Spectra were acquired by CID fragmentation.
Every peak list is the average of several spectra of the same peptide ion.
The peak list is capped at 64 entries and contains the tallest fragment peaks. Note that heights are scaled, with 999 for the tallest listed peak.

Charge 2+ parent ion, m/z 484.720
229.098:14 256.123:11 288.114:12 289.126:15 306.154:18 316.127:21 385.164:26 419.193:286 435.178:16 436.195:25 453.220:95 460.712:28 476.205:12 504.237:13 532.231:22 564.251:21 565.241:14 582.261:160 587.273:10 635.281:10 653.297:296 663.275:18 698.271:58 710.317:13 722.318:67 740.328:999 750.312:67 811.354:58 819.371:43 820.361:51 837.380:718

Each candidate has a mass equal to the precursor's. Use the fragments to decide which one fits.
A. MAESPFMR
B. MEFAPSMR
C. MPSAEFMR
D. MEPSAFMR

MPSAEFMR (C).

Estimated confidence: 0.99
Peaks accounted for: 229.10 = b2; 256.12 = int. PSA; 288.11 = int. SAE; 289.13 = y2-NH3; 306.15 = y2; 316.13 = b3; 385.16 = int. PSAE; 419.19 = y7^2+; 435.18 = int. SAEF; 436.20 = y3-NH3; 453.22 = y3; 532.23 = int. PSAEF; 564.25 = y4-H2O; 582.26 = y4; 635.28 = y5-H2O; 653.30 = y5; 663.28 = b6; 722.32 = y6-H2O; 740.33 = y6; 819.37 = y7-H2O; 837.38 = y7